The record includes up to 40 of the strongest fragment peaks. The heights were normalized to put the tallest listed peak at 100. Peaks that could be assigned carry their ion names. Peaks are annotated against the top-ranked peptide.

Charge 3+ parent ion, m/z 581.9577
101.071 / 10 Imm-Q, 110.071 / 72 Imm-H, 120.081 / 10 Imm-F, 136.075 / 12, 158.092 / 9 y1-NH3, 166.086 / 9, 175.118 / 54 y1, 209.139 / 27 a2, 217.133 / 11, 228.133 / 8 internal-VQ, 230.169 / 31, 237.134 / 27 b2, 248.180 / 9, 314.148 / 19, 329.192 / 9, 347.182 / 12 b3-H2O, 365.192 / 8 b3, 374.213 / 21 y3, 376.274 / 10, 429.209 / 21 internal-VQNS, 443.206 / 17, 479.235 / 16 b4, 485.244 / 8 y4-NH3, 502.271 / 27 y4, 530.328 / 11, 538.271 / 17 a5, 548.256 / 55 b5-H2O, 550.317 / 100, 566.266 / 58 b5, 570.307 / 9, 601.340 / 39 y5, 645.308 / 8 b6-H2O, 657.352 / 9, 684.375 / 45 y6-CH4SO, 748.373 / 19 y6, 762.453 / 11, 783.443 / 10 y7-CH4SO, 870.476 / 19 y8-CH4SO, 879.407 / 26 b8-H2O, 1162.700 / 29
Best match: HVQNSPFSVM(+15.99)VQAQR
Probability: 0.99
Elemental formula: C74H118N24O23S
Mass error: -0.6 ppm
Intensity explained: 68%
Bonds covered: 9 of 14
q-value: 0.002
Organism: Nematostella vectensis
Stretches of unproven order: H1-V2, P6-V9, A13-Q14

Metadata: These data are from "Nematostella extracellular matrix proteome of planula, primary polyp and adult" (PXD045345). The analysed material came from Nematostella vectensis. Sample conditions: material: decellularized mesoglea (extracellular matrix). The protease used was trypsin. The instrument was Q Exactive.